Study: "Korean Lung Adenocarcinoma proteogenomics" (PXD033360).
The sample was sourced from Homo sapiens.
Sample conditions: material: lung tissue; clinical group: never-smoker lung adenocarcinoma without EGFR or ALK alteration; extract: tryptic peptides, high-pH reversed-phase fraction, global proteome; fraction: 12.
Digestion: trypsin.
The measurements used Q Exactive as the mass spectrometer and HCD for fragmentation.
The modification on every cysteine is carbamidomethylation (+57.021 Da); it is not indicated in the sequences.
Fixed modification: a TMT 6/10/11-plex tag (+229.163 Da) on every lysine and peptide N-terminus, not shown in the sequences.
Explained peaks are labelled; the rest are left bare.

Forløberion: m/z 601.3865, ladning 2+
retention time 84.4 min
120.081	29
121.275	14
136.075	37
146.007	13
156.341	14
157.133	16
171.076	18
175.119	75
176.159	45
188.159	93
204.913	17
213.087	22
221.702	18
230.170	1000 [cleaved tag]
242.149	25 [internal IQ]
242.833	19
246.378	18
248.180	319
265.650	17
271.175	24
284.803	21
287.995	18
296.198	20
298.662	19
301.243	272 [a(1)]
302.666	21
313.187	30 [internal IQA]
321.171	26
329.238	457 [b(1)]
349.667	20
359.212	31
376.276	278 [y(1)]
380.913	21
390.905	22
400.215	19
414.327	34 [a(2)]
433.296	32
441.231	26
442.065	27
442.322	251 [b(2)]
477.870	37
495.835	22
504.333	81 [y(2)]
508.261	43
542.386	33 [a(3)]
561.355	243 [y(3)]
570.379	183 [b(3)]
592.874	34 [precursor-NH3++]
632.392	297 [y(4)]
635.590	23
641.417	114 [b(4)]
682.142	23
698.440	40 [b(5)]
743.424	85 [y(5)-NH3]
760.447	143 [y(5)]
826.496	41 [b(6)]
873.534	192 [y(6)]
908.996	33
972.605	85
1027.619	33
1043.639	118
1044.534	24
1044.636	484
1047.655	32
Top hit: VIQAGQK
Estimated confidence: 99%
Alternative assignments: none
Chemical formula: C48[13C]8H98N12[15N]2O14
Calculated monoisotopic mass: 1200.7596 Da
Mass error: -1.0 ppm
Share of listed intensity explained: 65%
Backbone bonds with an ion: 6 of 6
Taxon: Homo sapiens
Neutral mass: 1200.758 Da
Residues whose order the peaks leave open: none